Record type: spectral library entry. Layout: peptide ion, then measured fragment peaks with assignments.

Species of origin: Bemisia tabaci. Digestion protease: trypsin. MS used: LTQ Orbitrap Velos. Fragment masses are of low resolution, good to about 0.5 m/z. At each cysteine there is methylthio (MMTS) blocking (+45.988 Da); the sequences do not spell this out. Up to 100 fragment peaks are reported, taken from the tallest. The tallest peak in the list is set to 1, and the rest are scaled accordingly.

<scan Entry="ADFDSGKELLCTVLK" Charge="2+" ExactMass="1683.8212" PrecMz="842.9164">
<peakList>
<peak mass="263.0" rel_int="0.019"/>
<peak mass="449.3" rel_int="0.037"/>
<peak mass="460.4" rel_int="0.034"/>
<peak mass="515.3" rel_int="0.020"/>
<peak mass="536.2" rel_int="0.025" label="b5"/>
<peak mass="538.7" rel_int="0.038"/>
<peak mass="547.3" rel_int="0.019"/>
<peak mass="558.3" rel_int="0.022"/>
<peak mass="575.1" rel_int="0.022"/>
<peak mass="593.3" rel_int="0.035" label="b6"/>
<peak mass="607.3" rel_int="0.019"/>
<peak mass="609.3" rel_int="0.131" label="y5"/>
<peak mass="610.4" rel_int="0.043" label="y5 13C"/>
<peak mass="613.6" rel_int="0.023"/>
<peak mass="615.4" rel_int="0.029"/>
<peak mass="619.0" rel_int="0.273" label="y11++"/>
<peak mass="628.4" rel_int="0.018"/>
<peak mass="629.9" rel_int="0.022"/>
<peak mass="646.4" rel_int="0.018"/>
<peak mass="654.9" rel_int="0.087"/>
<peak mass="667.6" rel_int="0.028"/>
<peak mass="673.2" rel_int="0.029"/>
<peak mass="676.3" rel_int="0.044"/>
<peak mass="677.0" rel_int="0.058"/>
<peak mass="687.3" rel_int="0.019"/>
<peak mass="690.4" rel_int="0.024"/>
<peak mass="704.5" rel_int="0.043"/>
<peak mass="710.2" rel_int="0.020"/>
<peak mass="720.7" rel_int="0.021"/>
<peak mass="721.5" rel_int="0.038"/>
<peak mass="722.4" rel_int="0.121" label="y6"/>
<peak mass="723.4" rel_int="0.035" label="y6 13C"/>
<peak mass="740.8" rel_int="0.072"/>
<peak mass="741.4" rel_int="0.043"/>
<peak mass="743.3" rel_int="0.020"/>
<peak mass="750.1" rel_int="1.000" label="y13++"/>
<peak mass="751.0" rel_int="0.018"/>
<peak mass="772.0" rel_int="0.024"/>
<peak mass="777.3" rel_int="0.032"/>
<peak mass="780.4" rel_int="0.025"/>
<peak mass="793.7" rel_int="0.020"/>
<peak mass="794.5" rel_int="0.025"/>
<peak mass="803.3" rel_int="0.097"/>
<peak mass="807.6" rel_int="0.073"/>
<peak mass="824.8" rel_int="0.020"/>
<peak mass="825.4" rel_int="0.022"/>
<peak mass="831.2" rel_int="0.025"/>
<peak mass="832.3" rel_int="0.038" label="b8-H2O"/>
<peak mass="834.0" rel_int="0.212" label="p-H2O++"/>
<peak mass="835.5" rel_int="0.093" label="y7"/>
<peak mass="851.6" rel_int="0.024"/>
<peak mass="862.0" rel_int="0.023"/>
<peak mass="873.7" rel_int="0.032"/>
<peak mass="890.4" rel_int="0.044"/>
<peak mass="893.4" rel_int="0.020"/>
<peak mass="895.9" rel_int="0.021"/>
<peak mass="922.6" rel_int="0.041"/>
<peak mass="945.3" rel_int="0.020" label="b9-H2O"/>
<peak mass="946.5" rel_int="0.057"/>
<peak mass="955.1" rel_int="0.020"/>
<peak mass="955.9" rel_int="0.018"/>
<peak mass="959.2" rel_int="0.022"/>
<peak mass="960.4" rel_int="0.037"/>
<peak mass="962.6" rel_int="0.022"/>
<peak mass="963.4" rel_int="0.088" label="b9"/>
<peak mass="964.4" rel_int="0.278" label="y8"/>
<peak mass="965.4" rel_int="0.081" label="y8 13C"/>
<peak mass="969.6" rel_int="0.019"/>
<peak mass="1003.3" rel_int="0.020"/>
<peak mass="1004.3" rel_int="0.025"/>
<peak mass="1011.6" rel_int="0.057"/>
<peak mass="1027.8" rel_int="0.074"/>
<peak mass="1028.7" rel_int="0.050"/>
<peak mass="1071.1" rel_int="0.033"/>
<peak mass="1076.3" rel_int="0.129" label="b10"/>
<peak mass="1077.3" rel_int="0.056" label="b10 13C"/>
<peak mass="1080.2" rel_int="0.020"/>
<peak mass="1092.5" rel_int="0.065" label="y9"/>
<peak mass="1093.6" rel_int="0.040" label="y9 13C"/>
<peak mass="1107.5" rel_int="0.019"/>
<peak mass="1149.5" rel_int="0.154" label="y10"/>
<peak mass="1150.6" rel_int="0.070" label="y10 13C"/>
<peak mass="1189.6" rel_int="0.021"/>
<peak mass="1225.3" rel_int="0.038" label="b11"/>
<peak mass="1226.4" rel_int="0.028" label="b11 13C"/>
<peak mass="1236.5" rel_int="0.156" label="y11"/>
<peak mass="1237.5" rel_int="0.041" label="y11 13C"/>
<peak mass="1308.4" rel_int="0.035" label="b12-H2O"/>
<peak mass="1309.4" rel_int="0.029"/>
<peak mass="1326.4" rel_int="0.035" label="b12"/>
<peak mass="1327.4" rel_int="0.031" label="b12 13C"/>
<peak mass="1351.5" rel_int="0.041" label="y12"/>
<peak mass="1352.6" rel_int="0.019" label="y12 13C"/>
<peak mass="1407.5" rel_int="0.028" label="b13-H2O"/>
<peak mass="1408.5" rel_int="0.028" label="b13-NH3"/>
<peak mass="1425.4" rel_int="0.081" label="b13"/>
<peak mass="1426.4" rel_int="0.061" label="b13 13C"/>
<peak mass="1520.6" rel_int="0.023" label="b14-H2O"/>
<peak mass="1538.5" rel_int="0.050" label="b14"/>
<peak mass="1539.6" rel_int="0.032" label="b14 13C"/>
</peakList>
</scan>
Probability: 0.99

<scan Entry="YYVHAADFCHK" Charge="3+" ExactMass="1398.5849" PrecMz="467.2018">
<peakList>
<peak mass="136.1" rel_int="0.033"/>
<peak mass="237.2" rel_int="0.031"/>
<peak mass="251.2" rel_int="0.020"/>
<peak mass="291.0" rel_int="0.114" label="y4++"/>
<peak mass="299.4" rel_int="0.291"/>
<peak mass="300.3" rel_int="0.031"/>
<peak mass="318.1" rel_int="0.017"/>
<peak mass="327.4" rel_int="0.110"/>
<peak mass="328.4" rel_int="0.028"/>
<peak mass="339.7" rel_int="0.054"/>
<peak mass="348.5" rel_int="0.018"/>
<peak mass="353.6" rel_int="0.024"/>
<peak mass="384.1" rel_int="0.014"/>
<peak mass="411.0" rel_int="0.049"/>
<peak mass="413.2" rel_int="0.015"/>
<peak mass="415.3" rel_int="0.019"/>
<peak mass="418.5" rel_int="0.014"/>
<peak mass="419.5" rel_int="0.056"/>
<peak mass="424.3" rel_int="0.011"/>
<peak mass="432.7" rel_int="0.013"/>
<peak mass="433.3" rel_int="0.033"/>
<peak mass="434.3" rel_int="0.011"/>
<peak mass="440.8" rel_int="0.014"/>
<peak mass="442.3" rel_int="0.026"/>
<peak mass="443.0" rel_int="0.017"/>
<peak mass="447.6" rel_int="0.012"/>
<peak mass="448.5" rel_int="0.011"/>
<peak mass="449.4" rel_int="0.036"/>
<peak mass="452.5" rel_int="0.031"/>
<peak mass="455.6" rel_int="0.058"/>
<peak mass="457.7" rel_int="0.031"/>
<peak mass="458.4" rel_int="0.023"/>
<peak mass="461.5" rel_int="0.021"/>
<peak mass="478.8" rel_int="0.026"/>
<peak mass="479.4" rel_int="0.019"/>
<peak mass="487.9" rel_int="0.151" label="y8++"/>
<peak mass="494.3" rel_int="0.021"/>
<peak mass="518.2" rel_int="0.016"/>
<peak mass="519.5" rel_int="0.020"/>
<peak mass="528.4" rel_int="0.209" label="y9-H2O++"/>
<peak mass="537.3" rel_int="1.000" label="y9++"/>
<peak mass="538.2" rel_int="0.057"/>
<peak mass="562.1" rel_int="0.024"/>
<peak mass="563.2" rel_int="0.031"/>
<peak mass="580.1" rel_int="0.047" label="y4"/>
<peak mass="581.2" rel_int="0.014" label="y4 13C"/>
<peak mass="591.8" rel_int="0.038"/>
<peak mass="609.9" rel_int="0.116" label="y10-H2O++"/>
<peak mass="613.3" rel_int="0.021"/>
<peak mass="617.3" rel_int="0.015"/>
<peak mass="618.9" rel_int="0.455" label="y10++"/>
<peak mass="619.7" rel_int="0.037"/>
<peak mass="627.4" rel_int="0.046" label="b10++"/>
<peak mass="628.3" rel_int="0.012"/>
<peak mass="634.3" rel_int="0.013"/>
<peak mass="636.4" rel_int="0.061"/>
<peak mass="637.3" rel_int="0.011"/>
<peak mass="642.5" rel_int="0.010"/>
<peak mass="655.5" rel_int="0.034"/>
<peak mass="657.4" rel_int="0.011"/>
<peak mass="677.3" rel_int="0.021"/>
<peak mass="695.2" rel_int="0.045" label="y5"/>
<peak mass="696.3" rel_int="0.017" label="y5 13C"/>
<peak mass="704.4" rel_int="0.020"/>
<peak mass="705.4" rel_int="0.016"/>
<peak mass="766.2" rel_int="0.020" label="y6"/>
<peak mass="767.3" rel_int="0.012" label="y6 13C"/>
<peak mass="803.3" rel_int="0.032"/>
<peak mass="804.4" rel_int="0.017"/>
<peak mass="819.3" rel_int="0.014"/>
<peak mass="820.3" rel_int="0.042" label="b7"/>
<peak mass="821.3" rel_int="0.017" label="b7 13C"/>
<peak mass="837.3" rel_int="0.057" label="y7"/>
<peak mass="838.3" rel_int="0.022" label="y7 13C"/>
</peakList>
</scan>
Probability: 0.99

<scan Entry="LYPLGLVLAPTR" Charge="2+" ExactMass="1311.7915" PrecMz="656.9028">
<peakList>
<peak mass="249.2" rel_int="0.022" label="a2"/>
<peak mass="270.2" rel_int="0.035"/>
<peak mass="277.3" rel_int="0.027"/>
<peak mass="288.3" rel_int="0.032"/>
<peak mass="296.3" rel_int="0.025"/>
<peak mass="373.4" rel_int="0.181" label="y3"/>
<peak mass="374.5" rel_int="0.026" label="y3 13C"/>
<peak mass="381.4" rel_int="0.020"/>
<peak mass="401.4" rel_int="0.054"/>
<peak mass="409.4" rel_int="0.036"/>
<peak mass="410.5" rel_int="0.018"/>
<peak mass="427.5" rel_int="0.020"/>
<peak mass="444.4" rel_int="0.268" label="y4"/>
<peak mass="459.5" rel_int="0.020"/>
<peak mass="480.4" rel_int="0.026"/>
<peak mass="487.3" rel_int="0.028" label="b4"/>
<peak mass="510.4" rel_int="0.025"/>
<peak mass="518.8" rel_int="1.000" label="y10++"/>
<peak mass="528.2" rel_int="0.017"/>
<peak mass="530.3" rel_int="0.058"/>
<peak mass="531.3" rel_int="0.018"/>
<peak mass="538.2" rel_int="0.143"/>
<peak mass="539.2" rel_int="0.041"/>
<peak mass="540.2" rel_int="0.018"/>
<peak mass="544.4" rel_int="0.035" label="b5"/>
<peak mass="557.3" rel_int="0.169" label="y5"/>
<peak mass="563.8" rel_int="0.039"/>
<peak mass="593.4" rel_int="0.030"/>
<peak mass="599.3" rel_int="0.026"/>
<peak mass="600.4" rel_int="0.029"/>
<peak mass="610.3" rel_int="0.029"/>
<peak mass="612.5" rel_int="0.025"/>
<peak mass="616.5" rel_int="0.018"/>
<peak mass="620.3" rel_int="0.078"/>
<peak mass="625.3" rel_int="0.041"/>
<peak mass="626.4" rel_int="0.026"/>
<peak mass="628.5" rel_int="0.030"/>
<peak mass="629.4" rel_int="0.038"/>
<peak mass="631.6" rel_int="0.025"/>
<peak mass="632.5" rel_int="0.022"/>
<peak mass="633.6" rel_int="0.026"/>
<peak mass="634.5" rel_int="0.019"/>
<peak mass="636.3" rel_int="0.026"/>
<peak mass="638.4" rel_int="0.079" label="y6-H2O"/>
<peak mass="639.3" rel_int="0.073"/>
<peak mass="642.4" rel_int="0.051"/>
<peak mass="643.4" rel_int="0.090"/>
<peak mass="644.4" rel_int="0.068"/>
<peak mass="645.3" rel_int="0.028"/>
<peak mass="647.5" rel_int="0.210"/>
<peak mass="648.4" rel_int="0.032"/>
<peak mass="669.3" rel_int="0.137"/>
<peak mass="670.3" rel_int="0.054"/>
<peak mass="677.1" rel_int="0.018"/>
<peak mass="715.7" rel_int="0.145"/>
<peak mass="716.5" rel_int="0.140"/>
<peak mass="730.1" rel_int="0.020"/>
<peak mass="746.6" rel_int="0.026"/>
<peak mass="751.3" rel_int="0.068"/>
<peak mass="752.2" rel_int="0.067"/>
<peak mass="755.5" rel_int="0.021"/>
<peak mass="756.5" rel_int="0.132" label="b7"/>
<peak mass="757.3" rel_int="0.025" label="b7 13C"/>
<peak mass="758.6" rel_int="0.022"/>
<peak mass="769.6" rel_int="0.045"/>
<peak mass="771.6" rel_int="0.021"/>
<peak mass="774.4" rel_int="0.070"/>
<peak mass="775.4" rel_int="0.030"/>
<peak mass="782.3" rel_int="0.158"/>
<peak mass="783.3" rel_int="0.080"/>
<peak mass="808.5" rel_int="0.025" label="y8-H2O"/>
<peak mass="813.0" rel_int="0.022"/>
<peak mass="814.1" rel_int="0.018"/>
<peak mass="826.5" rel_int="0.117" label="y8"/>
<peak mass="841.5" rel_int="0.020"/>
<peak mass="843.0" rel_int="0.034"/>
<peak mass="843.9" rel_int="0.032"/>
<peak mass="844.6" rel_int="0.019"/>
<peak mass="845.9" rel_int="0.032"/>
<peak mass="869.5" rel_int="0.311" label="b8"/>
<peak mass="885.2" rel_int="0.022"/>
<peak mass="886.4" rel_int="0.029"/>
<peak mass="897.5" rel_int="0.020"/>
<peak mass="903.3" rel_int="0.028"/>
<peak mass="904.4" rel_int="0.019"/>
<peak mass="911.3" rel_int="0.251"/>
<peak mass="912.3" rel_int="0.168"/>
<peak mass="913.4" rel_int="0.017"/>
<peak mass="918.3" rel_int="0.020"/>
<peak mass="939.3" rel_int="0.031"/>
<peak mass="940.5" rel_int="0.167" label="b9"/>
<peak mass="1016.4" rel_int="0.035"/>
<peak mass="1017.3" rel_int="0.026"/>
<peak mass="1024.4" rel_int="0.037"/>
<peak mass="1025.3" rel_int="0.025"/>
<peak mass="1036.5" rel_int="0.165" label="y10"/>
<peak mass="1139.5" rel_int="0.083"/>
<peak mass="1140.4" rel_int="0.070"/>
<peak mass="1165.4" rel_int="0.027"/>
<peak mass="1166.4" rel_int="0.020"/>
</peakList>
</scan>
Probability: 0.90
Competing matches: LYPLGVLLAPTR (prob. 0.05)

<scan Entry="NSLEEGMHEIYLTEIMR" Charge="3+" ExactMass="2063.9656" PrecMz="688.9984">
<peakList>
<peak mass="411.6" rel_int="0.066"/>
<peak mass="419.2" rel_int="0.181" label="y3"/>
<peak mass="429.5" rel_int="0.065"/>
<peak mass="454.6" rel_int="0.081"/>
<peak mass="463.3" rel_int="0.065" label="y7++"/>
<peak mass="487.4" rel_int="0.170"/>
<peak mass="514.2" rel_int="0.077" label="b9++"/>
<peak mass="528.3" rel_int="0.120"/>
<peak mass="548.3" rel_int="0.304" label="y4"/>
<peak mass="549.2" rel_int="0.066" label="y4 13C"/>
<peak mass="556.9" rel_int="0.292"/>
<peak mass="558.0" rel_int="0.079"/>
<peak mass="562.2" rel_int="0.109"/>
<peak mass="570.8" rel_int="0.156" label="b10++"/>
<peak mass="573.5" rel_int="0.083"/>
<peak mass="579.3" rel_int="0.136"/>
<peak mass="595.6" rel_int="0.076"/>
<peak mass="613.4" rel_int="0.085"/>
<peak mass="624.8" rel_int="0.074"/>
<peak mass="625.5" rel_int="0.173"/>
<peak mass="634.2" rel_int="0.113"/>
<peak mass="635.4" rel_int="0.089"/>
<peak mass="638.2" rel_int="0.075"/>
<peak mass="639.2" rel_int="0.125"/>
<peak mass="640.2" rel_int="0.065"/>
<peak mass="643.6" rel_int="0.261"/>
<peak mass="644.4" rel_int="0.099"/>
<peak mass="645.2" rel_int="0.124"/>
<peak mass="649.3" rel_int="0.460" label="y5"/>
<peak mass="650.4" rel_int="0.296"/>
<peak mass="652.5" rel_int="0.390" label="b11++"/>
<peak mass="653.4" rel_int="0.125"/>
<peak mass="666.9" rel_int="0.065"/>
<peak mass="668.0" rel_int="0.066"/>
<peak mass="671.5" rel_int="0.248"/>
<peak mass="672.4" rel_int="0.317"/>
<peak mass="673.5" rel_int="0.333"/>
<peak mass="675.2" rel_int="0.102"/>
<peak mass="677.5" rel_int="0.719"/>
<peak mass="679.8" rel_int="0.183"/>
<peak mass="680.5" rel_int="0.240"/>
<peak mass="700.3" rel_int="0.071"/>
<peak mass="702.6" rel_int="0.095"/>
<peak mass="708.8" rel_int="0.137" label="b12++"/>
<peak mass="709.4" rel_int="0.102"/>
<peak mass="737.4" rel_int="0.448"/>
<peak mass="738.6" rel_int="0.065"/>
<peak mass="741.5" rel_int="0.069"/>
<peak mass="743.2" rel_int="0.410"/>
<peak mass="744.5" rel_int="1.000"/>
<peak mass="747.0" rel_int="0.200" label="y12++"/>
<peak mass="750.5" rel_int="0.141"/>
<peak mass="751.2" rel_int="0.172"/>
<peak mass="756.6" rel_int="0.092"/>
<peak mass="758.4" rel_int="0.082"/>
<peak mass="759.6" rel_int="0.206" label="b13++"/>
<peak mass="762.5" rel_int="0.306" label="y6"/>
<peak mass="763.4" rel_int="0.094" label="y6 13C"/>
<peak mass="771.6" rel_int="0.089"/>
<peak mass="776.3" rel_int="0.222"/>
<peak mass="778.7" rel_int="0.073"/>
<peak mass="802.1" rel_int="0.146"/>
<peak mass="803.1" rel_int="0.067"/>
<peak mass="809.4" rel_int="0.100"/>
<peak mass="811.7" rel_int="0.220" label="y13++"/>
<peak mass="812.4" rel_int="0.072"/>
<peak mass="814.9" rel_int="0.193"/>
<peak mass="824.0" rel_int="0.170" label="b14++"/>
<peak mass="836.5" rel_int="0.133"/>
<peak mass="838.5" rel_int="0.086"/>
<peak mass="839.5" rel_int="0.065"/>
<peak mass="845.1" rel_int="0.091"/>
<peak mass="846.3" rel_int="0.086"/>
<peak mass="852.2" rel_int="0.214"/>
<peak mass="867.0" rel_int="0.206"/>
<peak mass="870.3" rel_int="0.080"/>
<peak mass="876.1" rel_int="0.795" label="y14++"/>
<peak mass="876.9" rel_int="0.201"/>
<peak mass="880.3" rel_int="0.117"/>
<peak mass="881.2" rel_int="0.163"/>
<peak mass="895.6" rel_int="0.142"/>
<peak mass="901.7" rel_int="0.078"/>
<peak mass="919.5" rel_int="0.069"/>
<peak mass="923.5" rel_int="0.102"/>
<peak mass="925.4" rel_int="0.302" label="y7"/>
<peak mass="926.5" rel_int="0.184" label="y7 13C"/>
<peak mass="932.7" rel_int="0.803" label="y15++"/>
<peak mass="933.5" rel_int="0.150"/>
<peak mass="936.4" rel_int="0.076"/>
<peak mass="937.5" rel_int="0.064"/>
<peak mass="946.1" rel_int="0.248" label="b16++"/>
<peak mass="959.9" rel_int="0.194"/>
<peak mass="960.5" rel_int="0.175"/>
<peak mass="967.1" rel_int="0.126"/>
<peak mass="976.1" rel_int="0.084" label="y16++"/>
<peak mass="981.0" rel_int="0.098"/>
<peak mass="1027.3" rel_int="0.081" label="b9"/>
<peak mass="1114.1" rel_int="0.070"/>
<peak mass="1140.4" rel_int="0.105" label="b10"/>
<peak mass="1141.4" rel_int="0.076" label="b10 13C"/>
</peakList>
</scan>
Probability: 0.99